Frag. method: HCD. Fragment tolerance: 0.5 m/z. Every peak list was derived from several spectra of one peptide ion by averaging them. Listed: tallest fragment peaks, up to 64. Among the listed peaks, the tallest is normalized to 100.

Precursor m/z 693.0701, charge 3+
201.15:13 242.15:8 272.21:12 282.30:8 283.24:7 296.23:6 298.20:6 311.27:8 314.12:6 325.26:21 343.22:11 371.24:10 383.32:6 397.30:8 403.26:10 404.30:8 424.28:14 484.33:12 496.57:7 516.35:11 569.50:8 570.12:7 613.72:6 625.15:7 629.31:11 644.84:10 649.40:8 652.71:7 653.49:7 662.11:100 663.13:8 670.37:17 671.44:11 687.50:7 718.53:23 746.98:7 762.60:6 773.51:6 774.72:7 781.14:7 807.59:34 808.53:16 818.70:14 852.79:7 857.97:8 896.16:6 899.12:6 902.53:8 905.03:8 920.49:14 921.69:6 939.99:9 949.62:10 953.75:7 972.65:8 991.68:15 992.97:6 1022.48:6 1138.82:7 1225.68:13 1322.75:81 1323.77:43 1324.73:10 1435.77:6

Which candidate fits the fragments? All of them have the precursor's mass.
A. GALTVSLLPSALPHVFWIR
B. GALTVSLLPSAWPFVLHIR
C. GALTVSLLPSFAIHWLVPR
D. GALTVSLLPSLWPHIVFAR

Candidate C. Matches among the b and y ions: 16 for A, 14 for B, 23 for C and 15 for D.

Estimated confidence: 99%
Interpreted peaks:
  242.15 b3
  272.21 y2
  325.26 b4-H2O
  343.22 b4
  371.24 y3
  424.28 b5-H2O
  484.33 y4
  662.11 y11^2+
  670.37 y5
  718.53 y12^2+
  807.59 y6
  808.53 y6 iso1
  818.70 y14^2+
  902.53 y7-H2O
  920.49 y7
  921.69 y7 iso1
  991.68 y8
  1225.68 y10
  1322.75 y11
  1323.77 y11 iso1
  1435.77 y12